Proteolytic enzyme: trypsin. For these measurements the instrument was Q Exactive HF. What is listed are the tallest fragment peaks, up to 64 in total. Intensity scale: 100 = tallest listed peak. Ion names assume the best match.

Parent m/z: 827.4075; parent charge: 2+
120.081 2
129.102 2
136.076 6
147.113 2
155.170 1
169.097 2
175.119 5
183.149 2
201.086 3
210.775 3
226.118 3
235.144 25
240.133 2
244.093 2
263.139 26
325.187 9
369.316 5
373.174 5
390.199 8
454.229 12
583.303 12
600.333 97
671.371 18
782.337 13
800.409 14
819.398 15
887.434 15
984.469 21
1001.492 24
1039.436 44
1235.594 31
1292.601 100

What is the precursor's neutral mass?
A neutral mass of 1652.800 Da follows from (m/z − 1.00728) × 2.

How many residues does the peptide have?
Peptide length = 15 residues.

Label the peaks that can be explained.
147.113: y1 +K; 390.199: y3 +NE; 600.333: y5 +PI; 671.371: y6 +A; 800.409: y7 +E; 887.434: y8 +S; 1001.492: y9 +N; 1235.594: y11 +SF; 1292.601: y12 +G; 263.139: b2 +VY; 129.102: y1-H2O; 373.174: y3-NH3; 583.303: y5-NH3; 984.469: y9-NH3; 235.144: a2; 169.097: internal-AP; 201.086: internal-EA; 244.093: internal-NE; 325.187: internal-PIN; 454.229: internal-PINE; 120.081: F immonium; 136.076: Y immonium

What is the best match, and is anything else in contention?
VYVGSFNSEAPINEK
Certainty: 99%

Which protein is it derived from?
Uncharacterized protein (CHLRE_06g260950v5, A0A2K3DMQ6), residues 436 to 450.

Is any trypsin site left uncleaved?
Count: 0.

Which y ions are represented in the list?
y1, y3, y5, y6, y7, y8, y9, y11 and y12.

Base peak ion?
The peak at m/z 1292.601 is assigned to y12, which represents the last 12 residues (GSFNSEAPINEK), charge 1+.